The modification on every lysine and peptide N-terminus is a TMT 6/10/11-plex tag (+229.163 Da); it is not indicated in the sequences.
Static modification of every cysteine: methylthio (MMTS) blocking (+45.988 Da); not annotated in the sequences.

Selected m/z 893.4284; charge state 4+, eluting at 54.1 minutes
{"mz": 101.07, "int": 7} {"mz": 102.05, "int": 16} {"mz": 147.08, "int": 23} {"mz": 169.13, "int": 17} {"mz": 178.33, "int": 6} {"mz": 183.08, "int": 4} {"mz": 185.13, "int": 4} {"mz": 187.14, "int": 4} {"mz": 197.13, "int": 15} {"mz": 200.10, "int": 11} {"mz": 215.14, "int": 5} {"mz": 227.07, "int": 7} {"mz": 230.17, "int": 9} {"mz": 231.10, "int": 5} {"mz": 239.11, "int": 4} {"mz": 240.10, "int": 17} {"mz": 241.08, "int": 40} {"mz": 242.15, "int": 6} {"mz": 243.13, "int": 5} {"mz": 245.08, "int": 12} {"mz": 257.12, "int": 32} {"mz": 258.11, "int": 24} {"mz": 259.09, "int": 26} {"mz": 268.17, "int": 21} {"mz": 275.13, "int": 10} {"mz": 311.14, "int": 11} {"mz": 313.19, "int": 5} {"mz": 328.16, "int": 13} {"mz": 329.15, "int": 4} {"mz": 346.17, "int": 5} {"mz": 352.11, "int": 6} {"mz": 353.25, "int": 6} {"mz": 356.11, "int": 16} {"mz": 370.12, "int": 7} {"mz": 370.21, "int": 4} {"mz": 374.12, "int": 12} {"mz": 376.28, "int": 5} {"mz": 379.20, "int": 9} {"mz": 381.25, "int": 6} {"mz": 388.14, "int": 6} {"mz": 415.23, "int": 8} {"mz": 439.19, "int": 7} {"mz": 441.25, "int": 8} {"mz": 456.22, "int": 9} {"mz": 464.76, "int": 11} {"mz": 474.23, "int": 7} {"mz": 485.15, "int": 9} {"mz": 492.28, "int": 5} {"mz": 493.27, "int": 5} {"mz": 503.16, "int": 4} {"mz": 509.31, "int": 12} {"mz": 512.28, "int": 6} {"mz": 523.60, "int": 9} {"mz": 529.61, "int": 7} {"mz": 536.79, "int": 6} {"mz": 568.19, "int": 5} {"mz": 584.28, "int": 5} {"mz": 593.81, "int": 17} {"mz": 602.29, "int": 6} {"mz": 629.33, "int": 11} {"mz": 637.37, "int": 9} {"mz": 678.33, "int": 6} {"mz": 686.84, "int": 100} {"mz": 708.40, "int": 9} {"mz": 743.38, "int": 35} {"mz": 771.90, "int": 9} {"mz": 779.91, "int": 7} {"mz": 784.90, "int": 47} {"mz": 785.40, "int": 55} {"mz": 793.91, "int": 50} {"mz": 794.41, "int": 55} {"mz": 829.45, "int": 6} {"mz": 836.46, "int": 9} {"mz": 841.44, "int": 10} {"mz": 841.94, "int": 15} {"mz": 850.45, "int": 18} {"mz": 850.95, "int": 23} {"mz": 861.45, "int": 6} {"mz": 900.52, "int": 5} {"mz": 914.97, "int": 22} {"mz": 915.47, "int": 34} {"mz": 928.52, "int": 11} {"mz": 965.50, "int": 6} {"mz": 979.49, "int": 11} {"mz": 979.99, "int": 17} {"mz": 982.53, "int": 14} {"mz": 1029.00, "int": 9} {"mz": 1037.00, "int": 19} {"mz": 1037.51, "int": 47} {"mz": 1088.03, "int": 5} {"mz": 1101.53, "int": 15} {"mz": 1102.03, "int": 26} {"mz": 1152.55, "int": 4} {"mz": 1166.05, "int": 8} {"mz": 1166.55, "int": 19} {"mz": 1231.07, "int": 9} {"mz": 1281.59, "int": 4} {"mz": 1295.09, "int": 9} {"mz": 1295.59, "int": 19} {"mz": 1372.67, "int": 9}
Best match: RGNNSAVGSNADLTIEEDEEEEPVALQQAQQ
Confidence: 0.99
Modified residues: only the fixed ones
Calculated mass: 3569.6920 Da
Explained intensity: 83%
From protein: Caveolae-associated protein 2 (Cavin2, Q63918)
Neutral mass: 3569.684 Da
Residues whose order the peaks leave open: R1-A6, P23-L26
Ion assignments:
101.07,imm. Q
102.05,imm. E
147.08,y(1)
169.13,internal PV-CO
185.13,internal AL
187.14,internal LT-CO
197.13,internal PV
200.10,internal QA
215.14,internal LT
227.07,internal ED-H2O
230.17,intact tag
231.10,internal EE-CO
241.08,internal EE-H2O
242.15,internal LQ
243.13,internal IE
245.08,internal ED
257.12,y(2)-H2O
258.11,y(2)-NH3
259.09,internal EE
268.17,internal PVA
275.13,y(2)
313.19,internal ALQ
328.16,y(3)-H2O
329.15,y(3)-NH3
346.17,y(3)
356.11,internal EED-H2O
370.12,internal EEE-H2O
370.21,internal LQQ
374.12,internal EED
381.25,internal PVAL
388.14,internal EEE
415.23,b(6)^2
441.25,internal ALQQ
456.22,y(4)-H2O
464.76,b(7)^2
474.23,y(4)
493.27,b(8)^2
503.16,internal EEDE
509.31,internal PVALQ
536.79,b(9)^2
593.81,b(10)^2
602.29,y(5)
629.33,b(11)^2
637.37,internal PVALQQ
678.33,b(12)-NH3^2
686.84,b(12)^2
743.38,b(13)^2
784.90,b(14)-H2O^2
785.40,b(14)-H2O^2 13C
793.91,b(14)^2
794.41,b(14)^2 13C
829.45,b(6)
841.44,b(15)-H2O^2
841.94,b(15)-H2O^2 13C
850.45,b(15)^2
850.95,b(15)^2 13C
900.52,a(7)
914.97,b(16)^2
915.47,b(16)^2 13C
928.52,b(7)
965.50,y(9)-NH3
979.49,b(17)^2
979.99,b(17)^2 13C
982.53,y(9)
1037.00,b(18)^2
1101.53,b(19)^2
1102.03,b(19)^2 13C
1166.05,b(20)^2
1166.55,b(20)^2 13C
1295.09,b(22)^2
1295.59,b(22)^2 13C
1372.67,b(12)

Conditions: The sample comes from Mus musculus. Sample details: strain: C57BL/6J; material: quadriceps muscle; extract: TiO2 phosphopeptide enrichment (acetyl-lysine flow-through); sex: male; mixed groups: young, aged, aged + Corylin, pooled reference. The peptides result from digestion with trypsin. Analysis was carried out on Orbitrap Fusion Lumos.